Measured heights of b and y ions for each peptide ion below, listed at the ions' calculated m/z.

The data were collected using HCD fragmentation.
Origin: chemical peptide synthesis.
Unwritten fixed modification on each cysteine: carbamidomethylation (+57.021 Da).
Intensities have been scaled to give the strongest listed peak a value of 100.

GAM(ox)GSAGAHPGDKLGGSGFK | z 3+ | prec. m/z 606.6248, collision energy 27
#1 129.066[3] <b2>
#2 147.113[1] <y1>
#3 276.101[8] <b3>
#4 333.123[3] <b4>
#5 420.155[3] <b5>
#6 491.192[1] <b6>
#7 531.783[18] <y11 2+>
#8 552.278[4] <y6>
#9 600.312[6] <y12 2+>
#10 635.831[2] <y13 2+>
#11 664.341[22] <y14 2+>
#12 665.362[2] <y7>
#13 699.860[28] <y15 2+>
#14 743.376[24] <y16 2+>
#15 756.309[2] <b9>
#16 771.887[100] <y17 2+>
#17 793.457[3] <y8>
#18 836.381[2] <b19 2+>
#19 845.404[19] <y18 2+>
#20 965.505[1] <y10>
#21 1062.558[12] <y11>

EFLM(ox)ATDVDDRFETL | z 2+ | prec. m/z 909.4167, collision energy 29
#1 132.102[8] <y1>
#2 233.150[28] <y2>
#3 277.118[73] <b2>
#4 362.192[2] <y3>
#5 390.202[30] <b3>
#6 537.238[12] <b4>
#7 608.275[8] <b5>
#8 655.290[4] <b11 2+>
#9 665.362[22] <y5>
#10 709.323[4] <b6>
#11 714.819[3] <y12 2+>
#12 771.361[6] <y13 2+>
#13 780.389[43] <y6>
#14 793.346[2] <b13 2+>
#15 824.349[3] <b7>
#16 895.416[49] <y7>
#17 994.484[42] <y8>
#18 1109.511[61] <y9>
#19 1210.559[89] <y10>
#20 1281.596[100] <y11>
#21 1309.573[4] <b11>
#22 1428.631[31] <y12>
#23 1541.715[7] <y13>
#24 1585.684[6] <b13>

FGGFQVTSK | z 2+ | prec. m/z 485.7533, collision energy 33
#1 147.113[17] <y1>
#2 205.097[48] <b2>
#3 234.145[24] <y2>
#4 262.119[30] <b3>
#5 335.193[58] <y3>
#6 355.198[2] <y6 2+>
#7 409.187[3] <b4>
#8 434.261[33] <y4>
#9 537.246[2] <b5>
#10 562.320[23] <y5>
#11 709.388[11] <y6>
#12 766.409[46] <y7>
#13 823.431[100] <y8>

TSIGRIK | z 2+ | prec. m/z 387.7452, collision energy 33
#1 147.113[27] <y1>
#2 189.087[22] <b2>
#3 258.150[6] <b5 2+>
#4 260.197[5] <y2>
#5 293.705[14] <y5 2+>
#6 337.221[13] <y6 2+>
#7 416.298[3] <y3>
#8 473.319[100] <y4>
#9 515.294[5] <b5>
#10 586.404[87] <y5>
#11 673.436[51] <y6>

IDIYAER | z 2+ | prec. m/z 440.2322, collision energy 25
#1 175.119[7] <y1>
#2 229.118[48] <b2>
#3 304.162[4] <y2>
#4 326.177[9] <y5 2+>
#5 342.202[8] <b3>
#6 375.199[35] <y3>
#7 538.262[95] <y4>
#8 651.346[100] <y5>
#9 766.373[92] <y6>

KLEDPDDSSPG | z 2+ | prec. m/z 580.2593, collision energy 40
#1 173.092[100] <y2>
#2 242.186[1] <b2>
#3 260.124[4] <y3>
#4 371.229[4] <b3>
#5 486.256[14] <b4>
#6 698.336[4] <b6>
#7 813.362[5] <b7>
#8 900.395[2] <b8>
#9 987.427[3] <b9>

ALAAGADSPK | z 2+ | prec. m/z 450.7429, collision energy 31
#1 147.113[3] <y1>
#2 185.128[63] <b2>
#3 244.166[31] <y2>
#4 256.166[20] <b3>
#5 323.164[2] <y7 2+>
#6 327.203[1] <b4>
#7 331.198[18] <y3>
#8 446.225[6] <y4>
#9 517.262[5] <y5>
#10 574.283[47] <y6>
#11 645.320[47] <y7>
#12 716.357[100] <y8>
#13 829.441[2] <y9>

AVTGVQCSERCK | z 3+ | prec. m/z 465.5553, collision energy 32
#1 147.113[15] <y1>
#2 171.113[32] <b2>
#3 307.143[5] <y2>
#4 420.179[7] <y6 2+>
#5 463.245[12] <y3>
#6 484.208[25] <y7 2+>
#7 533.742[23] <y8 2+>
#8 562.253[45] <y9 2+>
#9 592.287[4] <y4>
#10 612.777[100] <y10 2+>
#11 662.311[7] <y11 2+>
#12 679.319[17] <y5>
#13 839.350[44] <y6>
#14 967.408[35] <y7>
#15 1123.498[3] <y9>

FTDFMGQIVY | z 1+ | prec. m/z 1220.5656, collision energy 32
#1 182.081[2] <y1>
#2 249.123[16] <b2>
#3 281.150[5] <y2>
#4 364.150[100] <b3>
#5 511.219[36] <b4>
#6 642.259[24] <b5>
#7 699.281[9] <b6>
#8 827.339[22] <b7>
#9 940.423[8] <b8>

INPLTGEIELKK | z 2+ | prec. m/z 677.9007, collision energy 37
#1 147.113[21] <y1>
#2 228.134[68] <b2>
#3 275.208[27] <y2>
#4 325.187[18] <b3>
#5 388.292[24] <y3>
#6 438.271[2] <b4>
#7 459.269[4] <y8 2+>
#8 515.811[3] <y9 2+>
#9 517.334[18] <y4>
#10 564.337[26] <y10 2+>
#11 621.359[2] <y11 2+>
#12 630.419[18] <y5>
#13 725.383[1] <b7>
#14 759.461[6] <y6>
#15 816.483[41] <y7>
#16 917.530[100] <y8>
#17 1030.614[29] <y9>
#18 1127.667[44] <y10>
#19 1241.710[1] <y11>

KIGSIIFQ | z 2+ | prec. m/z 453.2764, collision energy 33
#1 147.076[100] <y1>
#2 242.186[4] <b2>
#3 294.145[47] <y2>
#4 299.208[4] <b3>
#5 386.240[5] <b4>
#6 499.324[29] <b5>
#7 612.408[30] <b6>
#8 759.476[7] <b7>

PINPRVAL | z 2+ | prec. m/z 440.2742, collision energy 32
#1 132.102[4] <y1>
#2 211.144[17] <b2>
#3 289.674[2] <b5 2+>
#4 325.187[7] <b3>
#5 374.727[1] <b7 2+>
#6 458.309[3] <y4>
#7 555.361[42] <y5>
#8 669.404[100] <y6>
#9 748.446[2] <b7>
#10 782.488[43] <y7>

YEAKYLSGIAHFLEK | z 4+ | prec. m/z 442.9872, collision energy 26
#1 147.113[25] <y1>
#2 268.658[1] <y4 2+>
#3 276.155[10] <y2>
#4 293.113[37] <b2>
#5 334.519[5] <y9 3+>
#6 337.187[18] <y5 2+>
#7 364.150[5] <b3>
#8 372.706[27] <y6 2+>
#9 384.700[3] <b6 2+>
#10 389.239[13] <y3>
#11 411.880[3] <b11 3+>
#12 429.248[13] <y7 2+>
#13 457.758[32] <y8 2+>
#14 469.266[20] <y12 3+>
#15 492.245[15] <b4>
#16 492.945[65] <y13 3+>
#17 501.274[100] <y9 2+>
#18 535.959[34] <y14 3+>
#19 536.308[68] <y4>
#20 557.816[30] <y10 2+>
#21 617.317[4] <b11 2+>
#22 639.348[56] <y11 2+>
#23 655.309[16] <b5>
#24 673.367[30] <y5>
#25 703.396[9] <y12 2+>
#26 744.404[51] <y6>
#27 747.393[3] <b13 2+>
#28 768.393[8] <b6>
#29 855.425[10] <b7>
#30 857.488[3] <y7>
#31 912.446[5] <b8>
#32 914.509[10] <y8>
#33 1001.541[23] <y9>
#34 1096.567[1] <b10>